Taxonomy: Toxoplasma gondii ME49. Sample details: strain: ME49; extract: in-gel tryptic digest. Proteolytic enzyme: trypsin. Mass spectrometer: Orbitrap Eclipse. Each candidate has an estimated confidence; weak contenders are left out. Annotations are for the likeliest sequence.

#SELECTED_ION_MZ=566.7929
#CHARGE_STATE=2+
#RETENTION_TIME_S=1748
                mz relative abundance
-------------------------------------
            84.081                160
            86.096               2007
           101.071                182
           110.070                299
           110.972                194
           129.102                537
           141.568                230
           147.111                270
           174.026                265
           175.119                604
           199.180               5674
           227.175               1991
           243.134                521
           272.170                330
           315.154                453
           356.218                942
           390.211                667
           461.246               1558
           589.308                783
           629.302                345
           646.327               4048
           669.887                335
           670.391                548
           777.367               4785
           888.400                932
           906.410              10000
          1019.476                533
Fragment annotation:
175.12 → y1 +R
390.21 → y3 +TN
461.25 → y4 +A
589.31 → y5 +Q
646.33 → y6 +G
777.37 → y7 +M
906.41 → y8 +E
227.18 → b2 +LI
356.22 → b3 +E
629.30 → y6-NH3
315.15 → y6-NH3^2
888.40 → y8-H2O
199.18 → a2
243.13 → int. IE
86.10 → immonium L/I
101.07 → immonium Q
Peptide: LIEMGQATNR
P(correct): 99%
PTMs: none; Chemical formula: C46H81N15O16S; Mass error: +0.5 ppm; Matched intensity: 91%; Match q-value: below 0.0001; Protein match: Transmembrane protein (TGME49_255400, A0A125YQX5); Protein positions: 37-46; Measured neutral mass: 1131.571 Da; Order not fixed by the main ion series: T8-N9